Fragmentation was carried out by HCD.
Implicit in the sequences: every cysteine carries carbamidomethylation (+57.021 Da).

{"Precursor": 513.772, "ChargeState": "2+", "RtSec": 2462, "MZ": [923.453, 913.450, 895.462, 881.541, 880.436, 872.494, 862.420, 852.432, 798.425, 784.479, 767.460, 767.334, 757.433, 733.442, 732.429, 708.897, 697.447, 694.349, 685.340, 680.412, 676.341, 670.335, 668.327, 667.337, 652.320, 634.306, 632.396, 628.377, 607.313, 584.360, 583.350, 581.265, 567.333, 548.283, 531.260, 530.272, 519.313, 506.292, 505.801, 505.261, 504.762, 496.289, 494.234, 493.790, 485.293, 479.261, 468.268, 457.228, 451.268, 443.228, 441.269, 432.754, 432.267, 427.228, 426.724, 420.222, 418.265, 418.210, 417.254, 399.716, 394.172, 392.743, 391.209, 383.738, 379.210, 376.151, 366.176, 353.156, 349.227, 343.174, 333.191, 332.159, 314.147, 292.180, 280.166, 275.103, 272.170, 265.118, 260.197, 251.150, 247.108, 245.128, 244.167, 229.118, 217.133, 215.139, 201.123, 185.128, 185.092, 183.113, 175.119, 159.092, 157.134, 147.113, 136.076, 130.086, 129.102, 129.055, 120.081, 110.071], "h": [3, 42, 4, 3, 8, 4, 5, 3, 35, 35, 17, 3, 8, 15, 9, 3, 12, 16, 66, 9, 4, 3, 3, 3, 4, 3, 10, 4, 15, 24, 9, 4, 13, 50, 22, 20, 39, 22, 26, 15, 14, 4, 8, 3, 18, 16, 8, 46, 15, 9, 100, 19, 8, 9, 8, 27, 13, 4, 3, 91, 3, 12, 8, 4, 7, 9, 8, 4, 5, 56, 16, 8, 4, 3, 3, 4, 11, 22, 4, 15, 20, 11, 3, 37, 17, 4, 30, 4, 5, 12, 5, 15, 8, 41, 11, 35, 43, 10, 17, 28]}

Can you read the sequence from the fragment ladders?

The precursor m/z of 513.772 at charge 2+ translates to a neutral mass of 1025.529 Da.

y ions: C-terminus first, starting mass water plus a proton (19.018):
y1 147.113: +128.095 = K
y2 333.191: +186.078 = W
y3 420.222: +87.031 = S
y4 548.283: +128.061 = Q
y5 685.340: +137.057 = H
y6 798.425: +113.085 = L/I
y7 913.450: +115.025 = D
Remaining mass between the last y ion and MH+: 113.09 = L/I

b series, read from the N-terminus, beginning at a proton (1.007):
b2 229.118: +228.111 = a gap that could be D + L/I, or E + V, or M + P
b4 479.261: +250.143 = a gap that could be H + L/I
b6 694.349: +215.088 = a gap that could be N + T, or Q + S
b7 880.436: +186.087 = W
The whole peptide (MH+ - H2O) lies 128.09 above the last b ion, matching K

The sequence assigned to this spectrum is LDLHQSWK, and its computed mass is 1025.529 Da. These steps cannot tell L from I.

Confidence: secure, 99%
Matched peaks:
ion	m/z
imm(H)	110.07
y1-H2O	129.10
y1-NH3	130.09
y1	147.11
imm(W)	159.09
a2	201.12
b2	229.12
int LH	251.15
y2	333.19
y5(2+)	343.17
int HQS	353.16
int DLH	366.18
int LHQ	379.21
y6(2+)	399.72
y3	420.22
a4	451.27
y7(2+)	457.23
b4	479.26
int DLHQ	494.23
precursor-H2O(2+)	504.76
precursor-NH3(2+)	505.26
y4-H2O	530.27
y4-NH3	531.26
y4	548.28
b6-H2O	676.34
y5	685.34
b6	694.35
y6	798.43
a7	852.43
b7-H2O	862.42
b7	880.44
y7	913.45